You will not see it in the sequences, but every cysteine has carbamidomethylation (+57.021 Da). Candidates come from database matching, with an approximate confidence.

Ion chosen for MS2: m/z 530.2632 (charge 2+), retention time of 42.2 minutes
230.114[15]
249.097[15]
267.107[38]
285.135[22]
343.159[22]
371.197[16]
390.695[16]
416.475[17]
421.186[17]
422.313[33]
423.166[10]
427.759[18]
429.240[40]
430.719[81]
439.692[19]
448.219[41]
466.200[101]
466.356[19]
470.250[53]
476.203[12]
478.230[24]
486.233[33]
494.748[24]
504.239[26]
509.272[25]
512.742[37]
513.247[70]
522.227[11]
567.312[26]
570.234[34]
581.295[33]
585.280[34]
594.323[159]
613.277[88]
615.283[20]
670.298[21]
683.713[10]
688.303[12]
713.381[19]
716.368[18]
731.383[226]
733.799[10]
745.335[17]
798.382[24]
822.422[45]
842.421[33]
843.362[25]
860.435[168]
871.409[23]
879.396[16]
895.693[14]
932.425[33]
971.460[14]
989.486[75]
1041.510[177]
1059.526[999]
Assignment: AQEHFGKDK
How sure: 99%
Mods: none
Formula: C46H70N14O15
Error: -2.5 ppm
Matched intensity: 67%
Observed mass: 1058.512 Da
Order taken from the database: D8-K9
Ion assignments: [(1059.526, "p"), (731.383, "y6"), (860.435, "y7"), (594.323, "y5"), (466.200, "b4"), (613.277, "b5"), (430.719, "y7 2+"), (470.250, "int HFGK"), (448.219, "int FGKD"), (429.240, "y4-H2O"), (585.280, "a5"), (842.421, "y7-H2O"), (486.233, "y8-NH3 2+"), (798.382, "b7"), (494.748, "y8 2+"), (670.298, "b6"), (713.381, "y6-H2O"), (390.695, "b7-H2O 2+"), (971.460, "y8-NH3")]

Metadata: Taxon: Homo sapiens. The study asks which factors drive structural valve deterioration of bioprosthetic heart valves fixed with ethylene glycol diglycidyl ether (EGDE) instead of glutaraldehyde. Proteomes of EGDE-treated bioprosthetic valves explanted because of structural valve deterioration were compared with native aortic valves excised for calcific aortic valve disease. Cleaved with trypsin. What were the spectra measured on? maXis.